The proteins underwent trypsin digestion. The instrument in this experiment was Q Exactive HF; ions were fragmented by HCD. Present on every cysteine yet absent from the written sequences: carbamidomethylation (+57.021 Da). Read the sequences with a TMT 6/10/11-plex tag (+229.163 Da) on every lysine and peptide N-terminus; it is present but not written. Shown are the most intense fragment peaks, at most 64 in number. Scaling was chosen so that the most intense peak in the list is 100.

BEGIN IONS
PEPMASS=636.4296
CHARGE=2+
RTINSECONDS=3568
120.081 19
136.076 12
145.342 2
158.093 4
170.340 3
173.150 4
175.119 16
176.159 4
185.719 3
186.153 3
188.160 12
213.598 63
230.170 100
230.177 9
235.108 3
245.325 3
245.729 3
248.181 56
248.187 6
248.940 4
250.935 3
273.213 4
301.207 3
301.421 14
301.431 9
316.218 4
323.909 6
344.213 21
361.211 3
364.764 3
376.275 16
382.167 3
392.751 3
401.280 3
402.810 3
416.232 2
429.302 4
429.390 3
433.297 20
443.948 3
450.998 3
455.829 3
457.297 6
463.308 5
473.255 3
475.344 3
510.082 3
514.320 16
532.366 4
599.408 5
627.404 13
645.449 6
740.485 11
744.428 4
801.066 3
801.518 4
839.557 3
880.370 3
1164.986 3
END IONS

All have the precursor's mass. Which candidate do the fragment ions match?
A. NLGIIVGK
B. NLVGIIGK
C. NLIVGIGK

A, which is NLGIIVGK.

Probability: 99%
Marked peaks: 230.17 is whole tag, 344.21 is b1, 433.30 is y2, 514.32 is b3, 376.28 is y1, 627.40 is b4, 740.49 is b5, 645.45 is y4, 457.30 is b2, 599.41 is a4, 316.22 is a1, 429.30 is a2, 532.37 is y3, 839.56 is b6